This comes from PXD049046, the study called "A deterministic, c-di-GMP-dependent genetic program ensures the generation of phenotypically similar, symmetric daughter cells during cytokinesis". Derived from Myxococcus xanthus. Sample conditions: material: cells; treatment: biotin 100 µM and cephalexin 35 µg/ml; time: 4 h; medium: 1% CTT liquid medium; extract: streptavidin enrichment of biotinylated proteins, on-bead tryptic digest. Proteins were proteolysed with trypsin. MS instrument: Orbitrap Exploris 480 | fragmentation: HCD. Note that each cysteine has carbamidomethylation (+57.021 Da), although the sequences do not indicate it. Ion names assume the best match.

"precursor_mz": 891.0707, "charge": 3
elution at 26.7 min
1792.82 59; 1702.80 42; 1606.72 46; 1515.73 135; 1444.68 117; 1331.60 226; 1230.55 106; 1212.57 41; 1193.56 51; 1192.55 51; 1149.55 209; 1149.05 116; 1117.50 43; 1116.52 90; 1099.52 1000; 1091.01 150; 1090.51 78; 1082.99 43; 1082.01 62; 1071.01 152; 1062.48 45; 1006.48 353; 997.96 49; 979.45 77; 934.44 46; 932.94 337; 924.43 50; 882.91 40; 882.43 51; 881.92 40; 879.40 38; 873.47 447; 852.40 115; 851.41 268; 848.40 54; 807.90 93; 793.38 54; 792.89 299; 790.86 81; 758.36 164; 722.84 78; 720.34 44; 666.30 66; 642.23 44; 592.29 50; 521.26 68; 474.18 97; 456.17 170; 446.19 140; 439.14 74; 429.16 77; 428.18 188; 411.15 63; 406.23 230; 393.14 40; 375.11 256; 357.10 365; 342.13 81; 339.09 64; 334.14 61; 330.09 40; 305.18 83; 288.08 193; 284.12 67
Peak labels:
m/z 288.08: b3+
m/z 305.18: y3+
m/z 334.14: int. GEF
m/z 357.10: b4-H2O+
m/z 375.11: b4+
m/z 406.23: y4+
m/z 446.19: a5+
m/z 456.17: b5-H2O+
m/z 474.18: b5+
m/z 521.26: y5+
m/z 592.29: y6+
m/z 642.23: b7-H2O+
m/z 666.30: y12++
m/z 720.34: y7+
m/z 722.84: y13++
m/z 758.36: y14++
m/z 807.90: y15++
m/z 848.40: y8+
m/z 851.41: y16++
m/z 924.43: y17-NH3++
m/z 932.94: y17++
m/z 979.45: y9+
m/z 997.96: y18-NH3++
m/z 1006.48: y18++
m/z 1062.48: y19-NH3++
m/z 1071.01: y19++
m/z 1090.51: y20-H2O++
m/z 1091.01: y20-NH3++
m/z 1099.52: y20++
m/z 1116.52: y10+
m/z 1149.05: y21++
m/z 1149.55: y21++ M+1
m/z 1192.55: y22++
m/z 1230.55: y11+
m/z 1331.60: y12+
m/z 1444.68: y13+
m/z 1515.73: y14+
Best hit: GDDSVGEFYSVALTNHMQQADTGTK, very strong
Mods: none | Elemental formula: C112H171N31O43S | Theoretical neutral mass: 2670.1868 Da | Explained intensity: 72% | Cleavages seen: 20 of 24 | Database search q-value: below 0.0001 | Residues whose order the peaks leave open: G1-D3, G23-K25